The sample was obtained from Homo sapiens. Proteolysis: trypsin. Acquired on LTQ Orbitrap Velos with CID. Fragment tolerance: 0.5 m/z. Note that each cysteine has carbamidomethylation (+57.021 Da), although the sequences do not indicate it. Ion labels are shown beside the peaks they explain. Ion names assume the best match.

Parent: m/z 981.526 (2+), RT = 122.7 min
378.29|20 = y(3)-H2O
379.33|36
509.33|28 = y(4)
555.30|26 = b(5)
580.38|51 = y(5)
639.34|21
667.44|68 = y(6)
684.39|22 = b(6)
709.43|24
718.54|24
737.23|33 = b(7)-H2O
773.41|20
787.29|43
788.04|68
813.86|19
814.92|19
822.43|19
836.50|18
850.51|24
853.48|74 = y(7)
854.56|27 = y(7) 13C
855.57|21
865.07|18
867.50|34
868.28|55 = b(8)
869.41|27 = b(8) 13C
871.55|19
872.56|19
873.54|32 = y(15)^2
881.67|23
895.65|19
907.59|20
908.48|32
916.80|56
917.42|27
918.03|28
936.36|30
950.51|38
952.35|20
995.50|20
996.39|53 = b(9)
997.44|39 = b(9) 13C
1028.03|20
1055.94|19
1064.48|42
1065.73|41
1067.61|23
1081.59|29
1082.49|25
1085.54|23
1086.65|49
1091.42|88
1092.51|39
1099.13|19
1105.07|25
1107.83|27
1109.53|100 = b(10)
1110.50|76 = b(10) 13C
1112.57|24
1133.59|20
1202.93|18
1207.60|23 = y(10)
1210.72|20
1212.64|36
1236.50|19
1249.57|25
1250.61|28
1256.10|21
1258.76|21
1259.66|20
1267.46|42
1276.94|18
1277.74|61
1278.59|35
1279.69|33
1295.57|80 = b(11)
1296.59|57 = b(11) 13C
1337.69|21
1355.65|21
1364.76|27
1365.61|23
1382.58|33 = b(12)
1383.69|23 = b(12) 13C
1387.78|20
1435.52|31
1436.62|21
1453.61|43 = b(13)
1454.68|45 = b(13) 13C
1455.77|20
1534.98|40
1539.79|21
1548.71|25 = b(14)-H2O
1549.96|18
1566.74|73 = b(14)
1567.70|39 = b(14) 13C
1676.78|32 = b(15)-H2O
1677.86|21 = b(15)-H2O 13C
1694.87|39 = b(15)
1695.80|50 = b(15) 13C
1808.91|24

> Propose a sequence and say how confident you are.
* ESGDR[Label:13C(6)15N(4)]EALQLWSALQLK[Label:13C(6)15N(2)]: 0.99

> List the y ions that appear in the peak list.
y4, y5, y6, y7, y10 and y15.

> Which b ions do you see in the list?
b5, b6, b8, b9, b10, b11, b12, b13, b14 and b15.